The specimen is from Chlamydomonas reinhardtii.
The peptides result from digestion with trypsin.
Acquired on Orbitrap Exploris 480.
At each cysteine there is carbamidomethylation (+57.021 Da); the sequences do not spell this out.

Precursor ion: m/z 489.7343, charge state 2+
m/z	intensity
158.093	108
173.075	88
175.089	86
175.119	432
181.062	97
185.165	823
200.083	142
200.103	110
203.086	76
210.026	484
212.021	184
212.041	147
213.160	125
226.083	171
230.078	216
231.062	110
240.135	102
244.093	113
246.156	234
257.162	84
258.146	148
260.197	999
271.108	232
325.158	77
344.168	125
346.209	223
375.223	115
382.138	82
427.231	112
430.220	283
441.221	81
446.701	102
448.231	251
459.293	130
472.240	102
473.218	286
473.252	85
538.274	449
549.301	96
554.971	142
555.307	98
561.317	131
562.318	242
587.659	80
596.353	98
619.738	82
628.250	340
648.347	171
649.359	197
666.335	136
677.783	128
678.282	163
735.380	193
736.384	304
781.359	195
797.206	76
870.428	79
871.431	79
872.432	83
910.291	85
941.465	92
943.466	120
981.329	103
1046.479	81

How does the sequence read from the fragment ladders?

The precursor at m/z 489.7343, charge 2+, has a neutral mass of 977.454 Da.

y ions, from the C-terminus, starting at water plus a proton (19.018):
y1 175.119: +156.101 = R
y2 246.156: +71.037 = A
y(n) 448.231: +202.075 = a gap, perhaps A + M, or D + S
y(n) 561.317: +113.086 = L/I
y(n) 648.347: +87.030 = S
y(n) 735.380: +87.033 = S
Interval from the last y ion to the full peptide (MH+): 243.08 = a gap, perhaps D + Q, or E + N, or G + W

What the steps support is {243.08}SSL{202.075}AR; they leave the rest open. Mass does not tell L from I, so L stands for either.

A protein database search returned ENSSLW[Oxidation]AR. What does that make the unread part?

243.08 Da is EN, whose residues add up to 243.086.
202.075 Da is W[Oxidation], whose residues add up to 202.074.
Its calculated mass is 977.457 Da, and the precursor gives 977.454.

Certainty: highly likely
Interpreted peaks: 175.119 -> y1; 430.220 -> y3-H2O; 448.231 -> y3; 246.156 -> y2; 735.380 -> y6; 226.083 -> b2-H2O; 648.347 -> y5; 561.317 -> y4; 244.093 -> b2; 158.093 -> y1-NH3